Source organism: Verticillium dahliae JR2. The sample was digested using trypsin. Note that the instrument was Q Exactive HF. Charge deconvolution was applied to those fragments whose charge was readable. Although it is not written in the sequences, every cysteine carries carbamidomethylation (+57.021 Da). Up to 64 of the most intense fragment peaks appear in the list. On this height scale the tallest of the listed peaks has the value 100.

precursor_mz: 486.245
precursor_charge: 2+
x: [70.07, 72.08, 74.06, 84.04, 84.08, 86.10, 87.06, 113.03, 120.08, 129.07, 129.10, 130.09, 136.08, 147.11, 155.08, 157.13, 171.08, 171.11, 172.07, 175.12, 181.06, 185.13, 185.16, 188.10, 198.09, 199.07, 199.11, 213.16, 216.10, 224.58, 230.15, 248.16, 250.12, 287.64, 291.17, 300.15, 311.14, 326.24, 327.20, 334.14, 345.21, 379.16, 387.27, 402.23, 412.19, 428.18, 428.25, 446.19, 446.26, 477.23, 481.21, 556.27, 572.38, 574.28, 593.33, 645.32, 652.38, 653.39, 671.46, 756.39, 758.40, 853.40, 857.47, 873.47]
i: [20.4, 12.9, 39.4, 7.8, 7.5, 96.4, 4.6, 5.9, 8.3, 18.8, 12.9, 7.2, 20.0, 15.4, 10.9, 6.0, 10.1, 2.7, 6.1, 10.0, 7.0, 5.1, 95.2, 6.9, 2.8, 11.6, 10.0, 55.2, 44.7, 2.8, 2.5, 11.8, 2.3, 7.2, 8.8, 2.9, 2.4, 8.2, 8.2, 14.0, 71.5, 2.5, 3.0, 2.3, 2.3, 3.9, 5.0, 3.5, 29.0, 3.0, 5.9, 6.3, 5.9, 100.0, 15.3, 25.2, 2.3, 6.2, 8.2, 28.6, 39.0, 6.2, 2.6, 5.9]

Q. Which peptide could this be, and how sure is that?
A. TNYFTPTK (99%)

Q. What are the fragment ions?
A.
345.21 → y3
216.10 → b2
74.06 → a1
446.26 → y4
756.39 → y6
70.07 → imm P
136.08 → imm Y
147.11 → y1
593.33 → y5
129.10 → y1-H2O
248.16 → y2
199.07 → b2-NH3
120.08 → imm F
327.20 → y3-H2O
84.08 → imm K-NH3
130.09 → y1-NH3
188.10 → a2
853.40 → y7-NH3
428.25 → y4-H2O
87.06 → imm N
300.15 → int. TPT
198.09 → b2-H2O
379.16 → b3
230.15 → y2-H2O
412.19 → int. YFT

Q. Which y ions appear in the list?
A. y1, y2, y3, y4, y5 and y6.

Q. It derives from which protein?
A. NAD-specific glutamate dehydrogenase (VDGE_05703, A0A444S7R6), residues 544 to 551 (not unique: other genes encoding it, 1).

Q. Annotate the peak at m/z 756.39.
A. m/z 756.39 is due to y6, that is, the last 6 residues (YFTPTK), charge 1+.

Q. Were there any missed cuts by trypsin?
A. No.